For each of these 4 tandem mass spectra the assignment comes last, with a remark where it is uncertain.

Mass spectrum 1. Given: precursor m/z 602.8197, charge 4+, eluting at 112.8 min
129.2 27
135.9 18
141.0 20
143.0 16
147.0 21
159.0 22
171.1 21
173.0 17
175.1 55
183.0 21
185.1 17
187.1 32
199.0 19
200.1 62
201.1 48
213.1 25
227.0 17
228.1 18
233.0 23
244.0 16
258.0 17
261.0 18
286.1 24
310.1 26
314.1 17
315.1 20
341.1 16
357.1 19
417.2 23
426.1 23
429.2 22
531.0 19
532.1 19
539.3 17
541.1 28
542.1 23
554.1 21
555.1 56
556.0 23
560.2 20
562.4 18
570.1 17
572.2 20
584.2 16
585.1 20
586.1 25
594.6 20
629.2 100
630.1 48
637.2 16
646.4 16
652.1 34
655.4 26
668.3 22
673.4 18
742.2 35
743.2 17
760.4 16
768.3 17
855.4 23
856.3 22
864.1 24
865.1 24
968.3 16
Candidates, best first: {"QN[+0.9840]GRDPPDPYVSLLLLPDKNR": "very likely"}
Molecular formula: C106H170N30O34
Calculated monoisotopic mass: 2407.2496 Da
What each peak is: 135.9 immonium Y, 175.1 y1+, 227.0 b2-NH3+, 244.0 b2+, 315.1 y5++, 417.2 y3+, 429.2 a4+, 532.1 y4+, 562.4 b10-H2O++, 572.2 b5+, 585.1 y10++, 629.2 y5+, 630.1 y5+ M+1, 655.4 b12-H2O++, 742.2 y6+, 743.2 y6+ M+1, 855.4 y7+

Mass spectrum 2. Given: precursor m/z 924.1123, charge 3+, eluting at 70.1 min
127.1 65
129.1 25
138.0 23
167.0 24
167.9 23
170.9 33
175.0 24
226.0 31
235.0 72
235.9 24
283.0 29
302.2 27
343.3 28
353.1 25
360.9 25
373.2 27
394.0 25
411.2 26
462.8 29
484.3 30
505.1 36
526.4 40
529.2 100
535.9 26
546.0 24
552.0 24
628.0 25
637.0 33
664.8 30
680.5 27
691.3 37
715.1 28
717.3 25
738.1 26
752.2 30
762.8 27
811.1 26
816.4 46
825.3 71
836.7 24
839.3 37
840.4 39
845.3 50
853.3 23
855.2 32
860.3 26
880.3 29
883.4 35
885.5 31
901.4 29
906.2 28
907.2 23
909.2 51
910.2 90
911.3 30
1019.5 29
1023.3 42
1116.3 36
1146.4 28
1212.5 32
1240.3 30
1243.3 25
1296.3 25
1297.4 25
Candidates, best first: not identified

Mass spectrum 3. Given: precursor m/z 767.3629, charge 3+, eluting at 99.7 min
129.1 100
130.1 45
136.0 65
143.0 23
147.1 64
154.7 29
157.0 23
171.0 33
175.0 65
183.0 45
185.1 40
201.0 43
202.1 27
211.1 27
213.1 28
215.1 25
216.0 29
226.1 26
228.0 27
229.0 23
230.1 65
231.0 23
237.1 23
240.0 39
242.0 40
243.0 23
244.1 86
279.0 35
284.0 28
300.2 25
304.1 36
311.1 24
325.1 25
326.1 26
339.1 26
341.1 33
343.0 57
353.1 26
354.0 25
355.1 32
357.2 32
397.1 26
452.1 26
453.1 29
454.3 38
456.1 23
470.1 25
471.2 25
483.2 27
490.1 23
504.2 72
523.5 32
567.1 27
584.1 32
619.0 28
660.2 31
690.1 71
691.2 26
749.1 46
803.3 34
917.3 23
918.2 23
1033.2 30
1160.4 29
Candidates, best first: {"NDLQLQVQAEQDNLADAEER picked at isotope +1": "toss-up", "NDLQLQVQAEQDN[+0.9840]LADAEER": "long shot", "NDLQLQ[+0.9840]VQAEQDNLADAEER": "long shot", "NDLQLQVQ[+0.9840]AEQDNLADAEER": "long shot"}
What each peak is, taking the likeliest candidate: 157.0 y1-H2O+, 175.0 y1+, 230.1 b2+, 304.1 y2+, 325.1 b3-H2O+, 326.1 b3-NH3+, 343.0 b3+, 453.1 b4-H2O+, 471.2 b4+, 504.2 y4+, 567.1 b5-NH3+, 584.1 b5+, 619.0 y5+, 690.1 y6+, 691.2 y6+ M+1, 749.1 b13++, 803.3 y7+, 917.3 y8+, 1160.4 y10+

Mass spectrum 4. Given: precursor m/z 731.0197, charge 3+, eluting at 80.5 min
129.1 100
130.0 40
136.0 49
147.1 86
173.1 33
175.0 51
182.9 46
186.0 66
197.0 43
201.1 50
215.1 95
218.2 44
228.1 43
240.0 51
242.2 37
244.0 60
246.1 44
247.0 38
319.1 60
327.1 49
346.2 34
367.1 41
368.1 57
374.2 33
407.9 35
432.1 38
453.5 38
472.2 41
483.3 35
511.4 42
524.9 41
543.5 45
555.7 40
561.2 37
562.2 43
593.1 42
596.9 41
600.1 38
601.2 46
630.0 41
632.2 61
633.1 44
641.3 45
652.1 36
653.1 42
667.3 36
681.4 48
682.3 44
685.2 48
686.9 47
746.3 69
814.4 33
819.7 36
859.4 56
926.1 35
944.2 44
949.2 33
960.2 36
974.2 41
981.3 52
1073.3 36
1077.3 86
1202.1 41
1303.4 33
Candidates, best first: {"EVTERAEEEEEINAELTAK picked at isotope +1": "near certain"}
Molecular formula: C90H148N24O39
Calculated monoisotopic mass: 2189.0336 Da
What each peak is: 147.1 y1+, 201.1 a2+, 218.2 y2+, 319.1 y3+, 432.1 y4+, 561.2 y5+, 632.2 y6+, 746.3 y7+, 859.4 y8+, 981.3 y17++

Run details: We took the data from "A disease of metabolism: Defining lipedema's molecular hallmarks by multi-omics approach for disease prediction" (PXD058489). The sample was obtained from Homo sapiens. Proteolytic enzyme: trypsin. Mass spectrometer: Orbitrap Fusion Lumos. Fragment m/z values are accurate only to about 0.5.